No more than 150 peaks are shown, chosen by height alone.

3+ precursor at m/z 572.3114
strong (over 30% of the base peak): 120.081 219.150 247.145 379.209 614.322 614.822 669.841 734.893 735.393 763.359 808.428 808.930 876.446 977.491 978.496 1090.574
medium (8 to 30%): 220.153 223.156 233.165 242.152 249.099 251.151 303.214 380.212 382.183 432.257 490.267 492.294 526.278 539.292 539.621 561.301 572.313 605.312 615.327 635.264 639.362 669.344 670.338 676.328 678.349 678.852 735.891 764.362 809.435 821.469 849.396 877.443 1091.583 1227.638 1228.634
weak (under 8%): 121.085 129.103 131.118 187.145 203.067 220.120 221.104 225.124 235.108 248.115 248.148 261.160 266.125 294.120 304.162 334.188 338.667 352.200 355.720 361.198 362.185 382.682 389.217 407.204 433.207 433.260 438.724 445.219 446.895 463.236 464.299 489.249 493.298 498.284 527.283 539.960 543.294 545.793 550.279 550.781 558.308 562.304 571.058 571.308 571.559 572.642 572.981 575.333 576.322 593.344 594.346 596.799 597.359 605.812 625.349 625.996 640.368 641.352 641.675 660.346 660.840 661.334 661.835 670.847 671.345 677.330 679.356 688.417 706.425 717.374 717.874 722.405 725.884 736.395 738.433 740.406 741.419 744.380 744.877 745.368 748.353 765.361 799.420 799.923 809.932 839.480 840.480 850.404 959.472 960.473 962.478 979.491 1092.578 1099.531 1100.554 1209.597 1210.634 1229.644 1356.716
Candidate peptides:
  VFIQHITLSDEERK | 99%
Modified residues: none
Molecular formula: C76H123N21O24
Precursor mass error: +4.3 ppm
Share of listed intensity explained: 84%
Bonds covered: 12 of 13
Organism: Homo sapiens
Order not fixed by the main ion series: R13-K14
Fragment assignments:
Imm-F: 120.081
Imm-F isotope: 121.085
y1-18: 129.103
internal SD: 203.067
a2: 219.150
a2 isotope: 220.153
internal HI-28: 223.156
internal FI-28: 233.165
internal IQ: 242.152
b2: 247.145
b2 isotope: 248.148
internal HI: 251.151
internal FI: 261.160
internal QH: 266.125
y2: 303.214
internal HIT-18: 334.188
y5^2+: 338.667
internal HIT: 352.200
internal IQH: 379.209
internal IQH isotope: 380.212
y6^2+: 382.183
y6^2+ isotope: 382.682
internal FIQ: 389.217
y3: 432.257
y3 isotope: 433.260
y7^2+: 438.724
y8^2+: 489.249
y12^3+: 490.267
internal IQHI: 492.294
internal IQHI isotope: 493.298
internal FIQH: 526.278
internal FIQH isotope: 527.283
y4-18: 543.294
y9^2+: 545.793
y4: 561.301
y4 isotope: 562.304
prec^3+: 572.313
prec^3+ isotope: 572.642
prec^3+ 2nd isotope: 572.981
y10-18^2+: 605.312
y10-18^2+ isotope: 605.812
y10^2+: 614.322
y10^2+ isotope: 614.822
y10^2+ 2nd isotope: 615.327
b5: 625.349
y11-18^2+: 669.344
y11-17^2+: 669.841
y11-17^2+ isotope: 670.338
y5: 676.328
y5 isotope: 677.330
y11^2+: 678.349
y11^2+ isotope: 678.852
y11^2+ 2nd isotope: 679.356
y12-18^2+: 725.884
y12^2+: 734.893
y12^2+ isotope: 735.393
y12^2+ 2nd isotope: 735.891
y12^2+ 3rd isotope: 736.395
b6: 738.433
y6: 763.359
y6 isotope: 764.362
y6 2nd isotope: 765.361
y13-18^2+: 799.420
y13-17^2+: 799.923
y13^2+: 808.428
y13^2+ isotope: 808.930
y13^2+ 2nd isotope: 809.435
y13^2+ 3rd isotope: 809.932
b7-18: 821.469
b7: 839.480
b7 isotope: 840.480
y7: 876.446
y7 isotope: 877.443
y8-18: 959.472
y8-18 isotope: 960.473
y8: 977.491
y8 isotope: 978.496
y8 2nd isotope: 979.491
y9: 1090.574
y9 isotope: 1091.583
y9 2nd isotope: 1092.578
y10: 1227.638
y10 isotope: 1228.634
y10 2nd isotope: 1229.644

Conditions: Sample: Homo sapiens. Sample conditions: treatment: SP1 motif DNA; method: label-free; reduction/alkylation: TCEP and MMTS. The digestion used trypsin. Fragment ions were generated by HCD.